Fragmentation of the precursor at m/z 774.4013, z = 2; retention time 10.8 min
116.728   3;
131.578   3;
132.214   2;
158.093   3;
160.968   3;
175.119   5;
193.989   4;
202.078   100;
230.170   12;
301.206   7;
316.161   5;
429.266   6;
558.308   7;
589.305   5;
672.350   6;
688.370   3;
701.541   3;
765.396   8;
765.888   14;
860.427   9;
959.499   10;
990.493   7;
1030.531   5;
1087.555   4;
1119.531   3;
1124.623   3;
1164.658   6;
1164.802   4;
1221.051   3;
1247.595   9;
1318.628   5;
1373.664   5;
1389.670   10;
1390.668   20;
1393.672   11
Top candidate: [+229.1629]-AQENTSVAGQTGR (99%)
Molecular formula: C59[13C]4H107N20[15N]O24
Calculated mass: 1546.7902 Da
Error: -1.4 ppm
Matched intensity: 41%
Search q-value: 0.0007
Residues the ladder does not order: T5-S6, Q10-G12
Interpreted peaks:
p-NH3++: 765.888
cleaved tag: 230.170
b7: 959.499
b6: 860.427
y12: 1247.595
p-H2O++: 765.396
b1: 301.206
b3: 558.308
y10: 990.493
b2: 429.266
b4: 672.350
y6: 589.305
b8: 1030.531
y1: 175.119
y3-NH3: 316.161
b9: 1087.555
y1-NH3: 158.093
y11: 1119.531
y7: 688.370

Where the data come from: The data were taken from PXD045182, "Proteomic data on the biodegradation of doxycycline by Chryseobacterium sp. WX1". Sample origin: Chryseobacterium sp. P567. Experimental condition: strain: WX1; material: cells; time: 24 h; medium: doxycycline degradation medium. Protein cleavage by trypsin. These are HCD spectra acquired on Orbitrap Exploris 480.